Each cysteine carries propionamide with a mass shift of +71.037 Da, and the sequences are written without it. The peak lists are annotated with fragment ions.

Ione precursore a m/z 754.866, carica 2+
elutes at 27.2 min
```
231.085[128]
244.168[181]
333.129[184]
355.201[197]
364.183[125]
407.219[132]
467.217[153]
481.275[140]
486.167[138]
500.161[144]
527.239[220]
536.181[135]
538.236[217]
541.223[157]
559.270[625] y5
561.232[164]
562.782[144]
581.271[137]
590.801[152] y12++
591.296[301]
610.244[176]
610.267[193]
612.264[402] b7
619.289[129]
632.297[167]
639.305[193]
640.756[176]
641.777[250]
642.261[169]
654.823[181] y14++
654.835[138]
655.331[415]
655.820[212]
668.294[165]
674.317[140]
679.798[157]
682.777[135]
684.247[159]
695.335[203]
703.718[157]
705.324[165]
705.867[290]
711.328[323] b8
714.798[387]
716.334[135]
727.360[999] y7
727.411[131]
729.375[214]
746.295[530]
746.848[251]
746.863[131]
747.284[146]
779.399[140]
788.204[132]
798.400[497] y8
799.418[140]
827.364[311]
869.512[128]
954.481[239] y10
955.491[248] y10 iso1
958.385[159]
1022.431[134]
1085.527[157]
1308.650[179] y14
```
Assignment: AEAGPEGVAPAPEGEK, very likely, 90%
Chemical formula: C64H101N17O25
Monoisotopic mass: 1507.7155 Da
Explained intensity: 28%
Cleavages seen: 7 of 15
Protein match: Hypoxia up-regulated protein 1 (HYOU1, Q9Y4L1)
Location: 670-685
Species: Homo sapiens
Neutral mass: 1507.717 Da
Order taken from the database: A1-E2, A3-G4, P5-E6, P10-A11, P12-K16

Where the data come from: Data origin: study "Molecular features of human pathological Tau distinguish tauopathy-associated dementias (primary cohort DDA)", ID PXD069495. The sample comes from Homo sapiens. Sample details: material: cerebral cortex; clinical group: chronic traumatic encephalopathy; extract: sarkosyl-insoluble fraction. Protease used: trypsin. Which instrument? timsTOF Pro.